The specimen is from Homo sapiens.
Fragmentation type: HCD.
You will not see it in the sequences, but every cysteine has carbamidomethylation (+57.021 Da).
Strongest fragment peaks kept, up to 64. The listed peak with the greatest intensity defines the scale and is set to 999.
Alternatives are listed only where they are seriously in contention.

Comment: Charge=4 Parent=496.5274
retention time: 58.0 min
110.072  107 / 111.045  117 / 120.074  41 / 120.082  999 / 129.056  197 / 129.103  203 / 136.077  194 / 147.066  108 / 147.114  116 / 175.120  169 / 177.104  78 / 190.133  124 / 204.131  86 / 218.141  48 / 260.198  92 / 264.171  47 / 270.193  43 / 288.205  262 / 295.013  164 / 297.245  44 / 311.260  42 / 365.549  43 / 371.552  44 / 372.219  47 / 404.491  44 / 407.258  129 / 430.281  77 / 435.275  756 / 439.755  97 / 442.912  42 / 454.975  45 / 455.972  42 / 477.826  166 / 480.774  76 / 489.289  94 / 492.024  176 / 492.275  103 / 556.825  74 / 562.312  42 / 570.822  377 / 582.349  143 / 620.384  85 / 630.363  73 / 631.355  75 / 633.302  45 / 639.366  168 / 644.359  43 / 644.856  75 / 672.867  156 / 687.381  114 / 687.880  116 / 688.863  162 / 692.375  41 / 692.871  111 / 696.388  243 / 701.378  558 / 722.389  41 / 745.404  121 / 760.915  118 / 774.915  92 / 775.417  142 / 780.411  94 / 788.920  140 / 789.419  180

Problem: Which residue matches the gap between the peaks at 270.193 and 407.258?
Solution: They sit 137.065 apart, and that matches histidine (H) (residue mass 137.059).

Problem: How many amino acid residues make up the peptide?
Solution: Its length is 16 residues.

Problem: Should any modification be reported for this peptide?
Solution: None.

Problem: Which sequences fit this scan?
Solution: RLHSLDRVYFGGFFIR, 0.99

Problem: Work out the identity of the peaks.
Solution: 110.072 = imm. H, 120.082 = imm. F, 136.077 = imm. Y, 175.120 = y1, 204.131 = b3++, 218.141 = y3++, 270.193 = b2, 288.205 = y2, 407.258 = b3, 435.275 = y3, 439.755 = b7++, 480.774 = b8-NH3++, 489.289 = b8++, 492.024 = prec-H2O++++, 492.275 = prec-NH3++++, 562.312 = b9-NH3++, 570.822 = b9++, 582.349 = y4, 631.355 = y10++, 639.366 = y5, 644.359 = b10++, 672.867 = b11++, 688.863 = y11++, 692.375 = b12-H2O++, 692.871 = b12-NH3++, 696.388 = y6, 701.378 = b12++, 745.404 = y12++, 774.915 = b13++, 775.417 = b13++ 13C, 780.411 = y13-NH3++, 788.920 = y13++, 789.419 = y13++ 13C

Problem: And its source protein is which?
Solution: 4'-phosphopantetheine phosphatase (PANK4, Q9NVE7), residues 312 to 327.

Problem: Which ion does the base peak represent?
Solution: m/z 120.082, ion imm. F, the immonium ion of phenylalanine.

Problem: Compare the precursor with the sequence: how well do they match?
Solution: Theoretical m/z = 496.5232, thus error = +8.4 ppm.

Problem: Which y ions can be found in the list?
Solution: y1, y2, y3, y4, y5, y6, y10, y11, y12 and y13.